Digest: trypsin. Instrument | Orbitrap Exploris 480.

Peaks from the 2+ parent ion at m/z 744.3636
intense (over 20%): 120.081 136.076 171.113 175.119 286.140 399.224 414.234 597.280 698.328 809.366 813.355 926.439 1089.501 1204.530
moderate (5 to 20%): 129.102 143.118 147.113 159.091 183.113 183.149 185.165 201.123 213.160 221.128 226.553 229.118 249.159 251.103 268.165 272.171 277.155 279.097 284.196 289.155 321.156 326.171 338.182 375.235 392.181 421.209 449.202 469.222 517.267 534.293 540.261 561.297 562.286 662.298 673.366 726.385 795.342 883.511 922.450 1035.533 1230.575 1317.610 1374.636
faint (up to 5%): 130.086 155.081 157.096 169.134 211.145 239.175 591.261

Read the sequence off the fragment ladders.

Precursor m/z 744.3636, charge 2+, neutral mass 1486.713 Da.

Reading the y ions from the C-terminus, with water plus a proton (19.018) as the start:
y1 175.119: +156.101 = R
y2 338.182: +163.063 = Y
y3 469.222: +131.040 = M
y4 540.261: +71.039 = A
y5 597.280: +57.019 = G
y6 698.328: +101.048 = T
y7 813.355: +115.027 = D
y8 926.439: +113.084 = L/I
y9 1089.501: +163.062 = Y
y10 1204.530: +115.029 = D
y11 1317.610: +113.080 = L/I
y12 1374.636: +57.026 = G
Interval from the last y ion to the full peptide (MH+): 113.08 = L/I

b ions read from the N-terminal end; the starting point is a proton (1.007):
b2 171.113: +170.106 = a gap that could be A + V, or G + L/I
b3 284.196: +113.083 = L/I
b4 399.224: +115.028 = D
b5 562.286: +163.062 = Y

The matching sequence is LGIDYLDTGAMYR, which has a calculated mass of 1486.713 Da. Caveat: nothing in these steps tells L from I.

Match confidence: 99%
What each peak is: 175.119 = y1 | 338.182 = y2 | 469.222 = y3 | 540.261 = y4 | 597.280 = y5 | 698.328 = y6 | 813.355 = y7 | 926.439 = y8 | 1089.501 = y9 | 1204.530 = y10 | 1317.610 = y11 | 1374.636 = y12 | 171.113 = b2 | 284.196 = b3 | 399.224 = b4 | 562.286 = b5 | 321.156 = y2-NH3 | 795.342 = y7-H2O | 143.118 = a2 | 534.293 = a5 | 201.123 = int(ID-CO) | 229.118 = int(ID) | 249.159 = int(YL-CO) | 251.103 = int(DY-CO) | 277.155 = int(YL) | 279.097 = int(DY) | 286.140 = int(GID) | 392.181 = int(IDY) | 449.202 = int(GIDY) | 136.076 = immonium Y